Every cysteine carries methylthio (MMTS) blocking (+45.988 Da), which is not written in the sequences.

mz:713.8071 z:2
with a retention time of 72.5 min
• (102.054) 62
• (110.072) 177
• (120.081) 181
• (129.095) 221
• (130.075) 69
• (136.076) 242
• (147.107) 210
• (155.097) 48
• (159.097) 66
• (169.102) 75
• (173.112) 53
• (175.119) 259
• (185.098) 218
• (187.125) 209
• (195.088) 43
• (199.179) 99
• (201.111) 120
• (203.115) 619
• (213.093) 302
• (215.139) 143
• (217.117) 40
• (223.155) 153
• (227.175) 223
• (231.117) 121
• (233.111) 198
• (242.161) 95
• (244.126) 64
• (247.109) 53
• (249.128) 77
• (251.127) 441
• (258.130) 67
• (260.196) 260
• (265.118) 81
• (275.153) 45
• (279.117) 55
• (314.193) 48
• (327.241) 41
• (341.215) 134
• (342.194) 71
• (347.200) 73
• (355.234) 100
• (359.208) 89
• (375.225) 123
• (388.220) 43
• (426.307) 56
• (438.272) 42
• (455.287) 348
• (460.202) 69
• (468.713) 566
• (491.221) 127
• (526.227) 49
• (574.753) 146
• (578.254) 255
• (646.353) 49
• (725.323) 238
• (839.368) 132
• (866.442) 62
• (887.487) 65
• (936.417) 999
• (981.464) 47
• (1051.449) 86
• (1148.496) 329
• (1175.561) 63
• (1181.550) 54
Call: FMPDPNFSGGSDR
ID confidence: 0.99
Calculated monoisotopic mass: 1425.5983 Da
Matched intensity: 35%
Cleavages seen: 8 of 12
Source protein: RNA binding motif protein 12B (RBM12B, Q5ZHZ9)
Protein positions: 608-620
Observed mass: 1425.600 Da
Residues whose order the peaks leave open: F1-M2, G9-D12
Peak annotations: [(175.12, "y1"), (491.22, "y5"), (578.25, "y6"), (725.32, "y7"), (839.37, "y8"), (936.42, "y9"), (468.71, "y9^2"), (1051.45, "y10"), (526.23, "y10^2"), (1148.50, "y11"), (574.75, "y11^2"), (279.12, "b2"), (460.20, "y9-NH3^2"), (120.08, "F immonium")]

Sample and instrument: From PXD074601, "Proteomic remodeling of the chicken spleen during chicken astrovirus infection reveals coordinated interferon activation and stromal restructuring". The sample analysed here came from Gallus gallus. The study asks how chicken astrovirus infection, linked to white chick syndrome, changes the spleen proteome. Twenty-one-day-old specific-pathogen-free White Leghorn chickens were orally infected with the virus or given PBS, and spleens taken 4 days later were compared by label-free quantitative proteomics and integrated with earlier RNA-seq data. Experimental condition: strain: specific-pathogen-free White Leghorn; material: spleen; time: 4 days post-infection. The peptides result from digestion with trypsin. Recorded on Q Exactive.